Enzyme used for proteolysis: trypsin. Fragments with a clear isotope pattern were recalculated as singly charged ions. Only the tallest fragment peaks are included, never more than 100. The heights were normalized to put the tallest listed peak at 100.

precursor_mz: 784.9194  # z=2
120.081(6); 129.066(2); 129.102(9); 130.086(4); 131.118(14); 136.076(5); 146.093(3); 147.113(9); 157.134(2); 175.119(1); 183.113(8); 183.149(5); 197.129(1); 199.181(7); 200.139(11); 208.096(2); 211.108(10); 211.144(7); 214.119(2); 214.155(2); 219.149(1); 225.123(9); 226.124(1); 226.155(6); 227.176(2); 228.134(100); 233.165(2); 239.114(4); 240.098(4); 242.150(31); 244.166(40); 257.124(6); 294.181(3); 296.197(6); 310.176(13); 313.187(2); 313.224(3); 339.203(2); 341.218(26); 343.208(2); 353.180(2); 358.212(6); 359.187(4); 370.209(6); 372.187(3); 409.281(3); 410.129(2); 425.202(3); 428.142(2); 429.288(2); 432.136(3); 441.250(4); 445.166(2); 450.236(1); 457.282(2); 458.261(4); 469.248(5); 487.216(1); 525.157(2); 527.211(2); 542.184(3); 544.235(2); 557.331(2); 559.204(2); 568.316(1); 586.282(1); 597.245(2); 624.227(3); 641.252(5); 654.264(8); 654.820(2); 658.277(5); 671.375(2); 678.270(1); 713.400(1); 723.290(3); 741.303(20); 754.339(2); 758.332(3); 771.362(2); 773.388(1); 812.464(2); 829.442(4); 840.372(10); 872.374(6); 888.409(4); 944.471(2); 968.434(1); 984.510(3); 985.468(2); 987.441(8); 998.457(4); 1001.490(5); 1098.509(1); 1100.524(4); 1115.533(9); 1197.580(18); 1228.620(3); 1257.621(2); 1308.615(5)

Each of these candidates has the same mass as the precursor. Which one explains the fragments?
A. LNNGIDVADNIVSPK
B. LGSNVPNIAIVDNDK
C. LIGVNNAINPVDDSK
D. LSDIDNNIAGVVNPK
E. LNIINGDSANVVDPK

The answer is LNIINGDSANVVDPK, option E.

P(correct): 99%
Matched peaks: 147.113 = y1, 244.166 = y2, 458.261 = y4, 557.331 = y5, 671.375 = y6, 829.442 = y8, 944.471 = y9, 1001.490 = y10, 1115.533 = y11, 1228.620 = y12, 228.134 = b2, 341.218 = b3, 129.102 = y1-H2O, 130.086 = y1-NH3, 226.155 = y2-H2O, 1098.509 = y11-NH3, 211.108 = b2-NH3, 200.139 = a2, 313.224 = a3, 313.187 = internal-NVV, 372.187 = internal-SANV